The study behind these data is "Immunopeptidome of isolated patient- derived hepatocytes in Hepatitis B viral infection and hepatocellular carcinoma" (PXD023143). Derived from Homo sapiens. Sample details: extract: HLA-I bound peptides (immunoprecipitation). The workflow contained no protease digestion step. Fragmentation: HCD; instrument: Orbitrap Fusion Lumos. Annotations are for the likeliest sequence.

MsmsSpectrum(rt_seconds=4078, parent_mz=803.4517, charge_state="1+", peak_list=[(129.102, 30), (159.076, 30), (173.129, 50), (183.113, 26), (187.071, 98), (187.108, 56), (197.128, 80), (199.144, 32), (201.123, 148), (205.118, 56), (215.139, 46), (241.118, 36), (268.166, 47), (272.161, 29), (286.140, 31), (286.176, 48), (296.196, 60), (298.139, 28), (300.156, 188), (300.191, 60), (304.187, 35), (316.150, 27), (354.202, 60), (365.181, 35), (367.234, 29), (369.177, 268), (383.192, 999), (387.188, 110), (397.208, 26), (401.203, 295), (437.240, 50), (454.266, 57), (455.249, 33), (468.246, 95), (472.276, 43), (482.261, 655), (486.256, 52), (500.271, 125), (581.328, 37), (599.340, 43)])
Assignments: a2+ = 159.08, internal TV-CO = 173.13, internal TV-H2O = 183.11, b2+ = 187.07, y2-H2O+ = 187.11, internal IT-H2O = 197.13, internal VV = 199.14, internal TV = 201.12, y2+ = 205.12, internal IT = 215.14, a3+ = 272.16, y3-H2O+ = 286.18, b3+ = 300.16, internal TVV = 300.19, y3+ = 304.19, b4-H2O+ = 383.19, b4+ = 401.20, a5+ = 472.28, b5-H2O+ = 482.26, b5+ = 500.27, b6-H2O+ = 581.33, b6+ = 599.34
Match: DAITVVSV (probable, 95%)
Chemical formula: C35H62N8O13 | Bond coverage: 5 of 7 | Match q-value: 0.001 | From protein: DNA helicase MCM9 (MCM9, Q9NXL9) | Residues: 592-599 | Organism: Homo sapiens | Order taken from the database: D1-A2, S7-V8